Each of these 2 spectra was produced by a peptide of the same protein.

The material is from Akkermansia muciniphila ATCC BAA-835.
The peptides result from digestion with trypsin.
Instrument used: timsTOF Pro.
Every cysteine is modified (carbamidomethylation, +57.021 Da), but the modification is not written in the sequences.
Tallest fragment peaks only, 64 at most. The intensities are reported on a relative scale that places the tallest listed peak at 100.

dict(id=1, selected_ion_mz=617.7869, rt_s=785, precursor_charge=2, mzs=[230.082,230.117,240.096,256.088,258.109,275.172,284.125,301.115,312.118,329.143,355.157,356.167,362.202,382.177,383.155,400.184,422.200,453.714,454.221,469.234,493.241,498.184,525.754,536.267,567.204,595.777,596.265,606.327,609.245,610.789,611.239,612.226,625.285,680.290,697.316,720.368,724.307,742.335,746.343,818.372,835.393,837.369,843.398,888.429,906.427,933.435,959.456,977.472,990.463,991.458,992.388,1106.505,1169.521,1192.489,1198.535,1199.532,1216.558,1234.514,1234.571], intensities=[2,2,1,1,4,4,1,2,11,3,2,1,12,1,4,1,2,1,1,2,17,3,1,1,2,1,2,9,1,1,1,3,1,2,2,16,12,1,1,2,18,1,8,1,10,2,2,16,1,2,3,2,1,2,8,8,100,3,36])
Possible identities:
1. QEAADNLMSAGK, firm
Explained peaks:
ion	m/z
prec	1234.571
y8	835.393
y5	493.241
y10	977.472
y7	720.368
y4	362.202
b3-NH3	312.118
y9	906.427
y6	606.327
b4-NH3	383.155
b2	258.109
y3	275.172
b6-NH3	612.226
b5-NH3	498.184
b3	329.143
y10-H2O	959.456
y8-NH3	818.372
y11	1106.505
a2	230.117
ADN internal	301.115
b7	742.335
b6-H2O	611.239
b4-H2O	382.177
b4	400.184
y9 2+	453.714
y9-H2O	888.429
b2-H2O	240.096

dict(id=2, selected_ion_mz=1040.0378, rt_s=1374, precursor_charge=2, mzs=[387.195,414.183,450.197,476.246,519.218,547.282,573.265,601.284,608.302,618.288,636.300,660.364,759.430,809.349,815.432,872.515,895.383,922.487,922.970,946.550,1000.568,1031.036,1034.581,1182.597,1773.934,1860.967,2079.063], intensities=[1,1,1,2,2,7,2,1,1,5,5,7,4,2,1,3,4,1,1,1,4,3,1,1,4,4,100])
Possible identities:
1. FASGSSVGN(+0.98)SALGAIVLAEATR, good
Explained peaks:
ion	m/z
prec	2079.063
y5	547.282
y6	660.364
b7-H2O	618.288
b7	636.300
b10	895.383
y10	1000.568
y19	1773.934
y7	759.430
y20	1860.967
y8	872.515
prec-H2O 2+	1031.036
y4	476.246
b6-H2O	519.218
a7	608.302
b5	450.197
y17 2+	815.432
y20-NH3 2+	922.487

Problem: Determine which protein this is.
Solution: Fructose-bisphosphate aldolase (Amuc_0721, B2UQ23).

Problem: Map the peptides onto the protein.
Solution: FASGSSVGNSALGAIVLAEATR (59-80), QEAADNLMSAGK (326-337).

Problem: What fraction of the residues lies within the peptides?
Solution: Of 343 residues, they cover 34 (10%).